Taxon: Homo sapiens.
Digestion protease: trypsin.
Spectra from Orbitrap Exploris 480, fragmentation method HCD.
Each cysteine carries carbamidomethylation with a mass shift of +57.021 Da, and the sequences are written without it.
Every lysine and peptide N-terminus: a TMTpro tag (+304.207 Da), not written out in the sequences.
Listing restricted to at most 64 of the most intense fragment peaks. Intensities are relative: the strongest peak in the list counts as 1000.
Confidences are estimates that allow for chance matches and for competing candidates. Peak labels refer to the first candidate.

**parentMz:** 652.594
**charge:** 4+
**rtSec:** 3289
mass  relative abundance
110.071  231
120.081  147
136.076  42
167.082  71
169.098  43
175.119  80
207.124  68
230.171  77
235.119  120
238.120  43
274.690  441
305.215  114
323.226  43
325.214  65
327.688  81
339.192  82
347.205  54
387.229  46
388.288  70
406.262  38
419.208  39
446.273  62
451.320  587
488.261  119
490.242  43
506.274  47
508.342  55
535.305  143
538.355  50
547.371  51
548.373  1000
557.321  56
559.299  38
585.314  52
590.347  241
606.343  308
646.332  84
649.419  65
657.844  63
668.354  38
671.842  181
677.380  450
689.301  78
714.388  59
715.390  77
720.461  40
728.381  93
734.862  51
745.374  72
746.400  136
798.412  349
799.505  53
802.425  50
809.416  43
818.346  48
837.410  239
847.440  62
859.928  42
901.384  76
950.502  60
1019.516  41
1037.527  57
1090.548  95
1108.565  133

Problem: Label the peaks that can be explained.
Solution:
y1 451.320
y2 548.373
y2++ 274.690
y3 649.419
y3++ 325.214
y4 720.461
b1 406.262
b2 535.305
b3 606.343
b4 677.380
b5 837.410
b6 950.502
b7 1037.527
b8 1108.565
b10++ 671.842
b11++ 728.381
y5-H2O 799.505
b7-H2O 1019.516
b8-H2O 1090.548
b13-H3PO4++ 798.412
a5 809.416
internal AP 169.098
internal PH-CO 207.124
internal PH 235.119
imm. H 110.071
tag ion 305.215

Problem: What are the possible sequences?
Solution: TEAACLSAPHLAS[Phospho]PPATPK
Confidence: 99%

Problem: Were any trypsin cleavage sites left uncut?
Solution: Zero.

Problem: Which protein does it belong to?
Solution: Transcription factor Gibbin (AHDC1, Q5TGY3), residues 1495 to 1513.

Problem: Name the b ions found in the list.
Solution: b1, b2, b3, b4, b5, b6, b7, b8, b10 and b11.